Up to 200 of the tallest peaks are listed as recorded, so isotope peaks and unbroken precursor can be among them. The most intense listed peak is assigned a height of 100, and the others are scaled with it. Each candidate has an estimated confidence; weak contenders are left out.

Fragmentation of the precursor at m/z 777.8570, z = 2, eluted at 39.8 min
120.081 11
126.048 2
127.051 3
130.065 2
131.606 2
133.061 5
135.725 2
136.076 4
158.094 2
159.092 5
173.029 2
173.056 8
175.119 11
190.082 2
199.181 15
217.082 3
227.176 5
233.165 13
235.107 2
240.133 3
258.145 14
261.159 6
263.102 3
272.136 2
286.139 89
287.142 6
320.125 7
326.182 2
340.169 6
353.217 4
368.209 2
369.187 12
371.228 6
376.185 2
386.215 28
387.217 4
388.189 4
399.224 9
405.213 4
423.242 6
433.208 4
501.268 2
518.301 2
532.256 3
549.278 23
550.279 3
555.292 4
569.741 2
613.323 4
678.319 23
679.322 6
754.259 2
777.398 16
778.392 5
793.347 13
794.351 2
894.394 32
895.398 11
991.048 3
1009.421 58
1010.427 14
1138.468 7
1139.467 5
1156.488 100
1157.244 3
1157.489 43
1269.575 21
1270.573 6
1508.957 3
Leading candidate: GDIIFDTDEYPNR
Confidence: very high
Chemical formula: C68H99N17O25; Theoretical neutral mass: 1553.6998 Da; Precursor error: -0.2 ppm; Matched intensity: 83%; Bonds covered: 10 of 12; Precursor neutral mass: 1553.699 Da; Order taken from the database: G1-D2, P11-N12
Labelled peaks: 120.081 -> F immonium | 136.076 -> Y immonium | 158.094 -> y1-NH3 | 173.056 -> b2 | 175.119 -> y1 | 199.181 -> int. II-CO | 217.082 -> int. DT | 227.176 -> int. II | 233.165 -> int. IF-CO | 235.107 -> int. FD-CO | 258.145 -> a3 | 261.159 -> int. IF | 263.102 -> int. FD | 272.136 -> y2-NH3 | 286.139 -> b3 | 287.142 -> b3 isotope | 369.187 -> y3-NH3 | 371.228 -> a4 | 376.185 -> int. IFD | 386.215 -> y3 | 387.217 -> y3 isotope | 399.224 -> b4 | 532.256 -> y4-NH3 | 549.278 -> y4 | 550.279 -> y4 isotope | 569.741 -> y9-H2O 2+ | 678.319 -> y5 | 679.322 -> y5 isotope | 793.347 -> y6 | 794.351 -> y6 isotope | 894.394 -> y7 | 895.398 -> y7 isotope | 1009.421 -> y8 | 1010.427 -> y8 isotope | 1156.488 -> y9 | 1157.489 -> y9 isotope | 1269.575 -> y10 | 1270.573 -> y10 isotope

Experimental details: The peptides result from digestion with trypsin. Data were collected with HCD fragmentation on Q Exactive HF.